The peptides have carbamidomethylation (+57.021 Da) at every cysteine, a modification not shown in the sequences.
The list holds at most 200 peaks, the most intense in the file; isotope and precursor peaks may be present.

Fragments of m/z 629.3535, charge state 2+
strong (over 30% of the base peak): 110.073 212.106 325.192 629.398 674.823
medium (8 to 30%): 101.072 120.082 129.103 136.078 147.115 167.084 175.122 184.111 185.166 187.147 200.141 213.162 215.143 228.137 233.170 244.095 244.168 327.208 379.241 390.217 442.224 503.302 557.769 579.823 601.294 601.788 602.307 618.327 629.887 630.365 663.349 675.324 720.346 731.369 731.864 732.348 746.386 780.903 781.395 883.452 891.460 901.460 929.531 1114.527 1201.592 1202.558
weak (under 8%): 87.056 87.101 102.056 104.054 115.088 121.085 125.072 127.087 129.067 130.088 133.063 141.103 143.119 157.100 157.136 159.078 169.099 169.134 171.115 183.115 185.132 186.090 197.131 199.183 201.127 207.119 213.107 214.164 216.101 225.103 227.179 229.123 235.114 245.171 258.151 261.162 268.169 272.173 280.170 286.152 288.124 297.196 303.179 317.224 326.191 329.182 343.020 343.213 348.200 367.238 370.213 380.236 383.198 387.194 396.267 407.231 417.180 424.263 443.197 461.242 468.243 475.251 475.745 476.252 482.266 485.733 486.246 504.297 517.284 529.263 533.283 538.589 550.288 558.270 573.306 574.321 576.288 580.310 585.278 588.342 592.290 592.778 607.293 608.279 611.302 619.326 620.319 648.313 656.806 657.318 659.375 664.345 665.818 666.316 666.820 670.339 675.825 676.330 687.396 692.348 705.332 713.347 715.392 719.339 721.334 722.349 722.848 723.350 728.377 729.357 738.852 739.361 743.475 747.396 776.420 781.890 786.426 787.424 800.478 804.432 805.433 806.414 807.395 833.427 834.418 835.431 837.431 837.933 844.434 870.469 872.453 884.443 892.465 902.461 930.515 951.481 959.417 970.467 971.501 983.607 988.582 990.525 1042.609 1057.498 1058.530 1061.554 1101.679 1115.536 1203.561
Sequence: VPAVDISSSLGGR, probability 0.80; alternatively something unlisted, probability 0.20
Neutral mass: 1256.692 Da
Peak labels: 169.134 -> a2, 175.122 -> y1, 197.131 -> b2, 268.169 -> b3, 367.238 -> b4, 482.266 -> b5, 579.823 -> y12^2, 663.349 -> y7, 776.420 -> y8, 891.460 -> y9, 892.465 -> y9 M+1, 990.525 -> y10, 1061.554 -> y11

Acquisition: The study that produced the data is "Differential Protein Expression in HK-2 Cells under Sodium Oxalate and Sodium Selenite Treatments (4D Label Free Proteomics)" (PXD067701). Species sampled: Homo sapiens. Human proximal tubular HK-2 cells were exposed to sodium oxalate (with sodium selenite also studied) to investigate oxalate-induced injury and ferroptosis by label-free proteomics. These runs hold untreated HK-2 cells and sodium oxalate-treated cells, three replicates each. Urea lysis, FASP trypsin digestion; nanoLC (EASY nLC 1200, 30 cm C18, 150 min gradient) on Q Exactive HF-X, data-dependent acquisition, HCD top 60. Experimental condition: strain: HK-2; material: cells; treatment: sodium oxalate. Cleavage enzyme: trypsin. MS/MS fragmentation: HCD.